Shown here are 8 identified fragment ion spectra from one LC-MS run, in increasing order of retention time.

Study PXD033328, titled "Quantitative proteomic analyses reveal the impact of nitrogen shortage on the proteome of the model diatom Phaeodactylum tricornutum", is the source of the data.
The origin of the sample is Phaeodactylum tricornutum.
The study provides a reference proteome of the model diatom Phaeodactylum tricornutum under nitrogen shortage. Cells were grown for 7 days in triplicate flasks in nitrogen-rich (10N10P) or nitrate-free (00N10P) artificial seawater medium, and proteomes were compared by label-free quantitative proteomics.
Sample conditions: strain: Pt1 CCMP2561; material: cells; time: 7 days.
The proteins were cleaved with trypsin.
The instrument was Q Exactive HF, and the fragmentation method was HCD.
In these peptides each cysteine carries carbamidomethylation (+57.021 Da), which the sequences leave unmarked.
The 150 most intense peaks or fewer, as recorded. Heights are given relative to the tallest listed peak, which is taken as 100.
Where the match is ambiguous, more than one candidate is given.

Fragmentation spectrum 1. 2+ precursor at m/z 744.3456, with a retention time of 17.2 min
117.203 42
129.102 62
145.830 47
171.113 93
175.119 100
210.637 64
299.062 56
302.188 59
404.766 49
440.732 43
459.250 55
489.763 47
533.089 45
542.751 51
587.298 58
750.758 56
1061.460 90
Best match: LGANASEEEQFHR
Probability: 90%
Annotation: b2 (171.113); y1 (175.119); y3 (459.250); y4 (587.298); y8 (1061.460)

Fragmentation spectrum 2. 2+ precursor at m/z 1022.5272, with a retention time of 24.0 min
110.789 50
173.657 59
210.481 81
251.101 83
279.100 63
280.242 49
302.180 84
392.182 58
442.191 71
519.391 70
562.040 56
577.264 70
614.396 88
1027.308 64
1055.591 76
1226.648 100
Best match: DYLQGQIGNPTGADKPNKK
Probability: 90%
Annotation: a2 (251.101); b2 (279.100); b3 (392.182); PTGAD internal (442.191); b5 (577.264); y5 (614.396); y10 (1055.591); y12 (1226.648)

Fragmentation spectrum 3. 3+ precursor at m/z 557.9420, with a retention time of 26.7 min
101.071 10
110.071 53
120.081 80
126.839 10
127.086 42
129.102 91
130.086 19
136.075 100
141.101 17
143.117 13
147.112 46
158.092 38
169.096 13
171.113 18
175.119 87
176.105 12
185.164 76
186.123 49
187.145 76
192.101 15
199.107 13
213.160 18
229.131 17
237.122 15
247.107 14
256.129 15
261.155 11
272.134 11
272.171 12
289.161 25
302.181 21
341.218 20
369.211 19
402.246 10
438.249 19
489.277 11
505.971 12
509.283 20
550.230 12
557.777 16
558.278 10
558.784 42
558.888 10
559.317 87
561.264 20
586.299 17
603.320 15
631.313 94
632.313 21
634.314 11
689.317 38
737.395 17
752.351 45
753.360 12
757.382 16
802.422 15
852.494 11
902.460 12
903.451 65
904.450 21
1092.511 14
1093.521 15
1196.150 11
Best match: EAHETLAVAM(+15.99)NSIGGR
Probability: 90%
Annotation: immonium H (110.071); y1-NH3 (158.092); y1 (175.119); y3-NH3 (272.134); y3 (289.161); y4 (402.246); y5 (489.277); b5-H2O (550.230); y6-NH3 (586.299); y6 (603.320); b7 (752.351); b7 isotope (753.360)

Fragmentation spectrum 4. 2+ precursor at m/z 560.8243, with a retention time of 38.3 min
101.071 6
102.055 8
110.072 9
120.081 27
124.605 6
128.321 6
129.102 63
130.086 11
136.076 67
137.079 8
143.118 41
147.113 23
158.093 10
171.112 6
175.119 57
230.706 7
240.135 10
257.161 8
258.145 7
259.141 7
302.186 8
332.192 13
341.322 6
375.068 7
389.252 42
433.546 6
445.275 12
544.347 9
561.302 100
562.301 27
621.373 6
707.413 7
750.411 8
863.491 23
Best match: KEIELYIGR
Probability: 98%
Annotation: immonium E (102.055); immonium Y (136.076); immonium Y isotope (137.079); y1-NH3 (158.093); y1 (175.119); b2-H2O (240.135); b2 (258.145); y5 (621.373); y6 (750.411); y7 (863.491)

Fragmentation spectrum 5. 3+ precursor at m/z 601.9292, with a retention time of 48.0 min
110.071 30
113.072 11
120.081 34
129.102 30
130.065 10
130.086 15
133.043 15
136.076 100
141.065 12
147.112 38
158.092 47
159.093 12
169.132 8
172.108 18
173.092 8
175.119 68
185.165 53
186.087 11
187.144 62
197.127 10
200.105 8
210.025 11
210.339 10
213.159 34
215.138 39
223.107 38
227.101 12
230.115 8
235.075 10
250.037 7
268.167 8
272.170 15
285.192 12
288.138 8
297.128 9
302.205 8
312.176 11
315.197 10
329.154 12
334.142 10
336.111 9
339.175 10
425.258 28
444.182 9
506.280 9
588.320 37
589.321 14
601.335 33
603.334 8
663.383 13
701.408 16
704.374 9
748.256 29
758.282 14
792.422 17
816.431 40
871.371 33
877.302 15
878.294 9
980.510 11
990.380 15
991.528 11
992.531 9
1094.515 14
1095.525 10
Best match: NACGSGYDYDIYLHR
Probability: 99%
Annotation: immonium H (110.071); immonium C(cam) (133.043); immonium Y (136.076); a2 (158.092); y1 (175.119); b2 (186.087); y2 (312.176); y3 (425.258); y4 (588.320); y4 isotope (589.321); y5 (701.408); y6 (816.431); y8 (1094.515); y8 isotope (1095.525)

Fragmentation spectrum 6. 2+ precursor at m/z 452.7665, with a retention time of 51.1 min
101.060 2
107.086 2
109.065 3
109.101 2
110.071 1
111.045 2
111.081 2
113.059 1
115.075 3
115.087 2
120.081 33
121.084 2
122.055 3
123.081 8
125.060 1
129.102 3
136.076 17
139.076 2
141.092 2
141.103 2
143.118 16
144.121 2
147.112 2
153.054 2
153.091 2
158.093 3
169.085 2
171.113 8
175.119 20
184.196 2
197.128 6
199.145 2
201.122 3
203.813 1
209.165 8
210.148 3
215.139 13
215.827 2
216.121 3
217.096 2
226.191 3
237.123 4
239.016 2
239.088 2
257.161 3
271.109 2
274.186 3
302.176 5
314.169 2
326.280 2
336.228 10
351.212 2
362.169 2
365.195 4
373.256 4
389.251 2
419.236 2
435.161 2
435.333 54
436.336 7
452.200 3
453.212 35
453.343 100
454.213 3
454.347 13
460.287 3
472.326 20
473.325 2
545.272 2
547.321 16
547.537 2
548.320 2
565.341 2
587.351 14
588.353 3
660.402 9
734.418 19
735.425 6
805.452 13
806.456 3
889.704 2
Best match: VAFDVVVR
Probability: 99%
Annotation: immonium F (120.081); immonium F isotope (121.084); a2 (143.118); a2 isotope (144.121); y1-NH3 (158.093); b2 (171.113); y1 (175.119); y2-NH3 (257.161); y2 (274.186); DVV internal (314.169); FDV internal (362.169); y3 (373.256); y4 (472.326); y4 isotope (473.325); y5 (587.351); y5 isotope (588.353); y6 (734.418); y6 isotope (735.425); y7 (805.452); y7 isotope (806.456)

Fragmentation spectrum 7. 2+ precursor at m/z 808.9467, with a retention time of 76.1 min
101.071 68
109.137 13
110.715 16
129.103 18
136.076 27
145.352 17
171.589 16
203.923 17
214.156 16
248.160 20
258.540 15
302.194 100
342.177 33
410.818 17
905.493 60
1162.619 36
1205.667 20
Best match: VNQIGSISESIAAVTK
Probability: 90%
Annotation: immonium Q (101.071); y1-H2O (129.103); y2 (248.160); b3 (342.177); y9 (905.493); y12 (1162.619)

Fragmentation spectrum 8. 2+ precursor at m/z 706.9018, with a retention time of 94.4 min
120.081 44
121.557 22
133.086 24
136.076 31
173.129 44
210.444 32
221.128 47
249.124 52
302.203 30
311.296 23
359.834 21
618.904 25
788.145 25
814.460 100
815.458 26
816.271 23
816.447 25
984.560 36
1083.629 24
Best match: SLEVGIPCIVLGR
Probability: 90%
Annotation: a2 (173.129); y7 (814.460); y7 isotope (815.458); y9 (984.560); y10 (1083.629)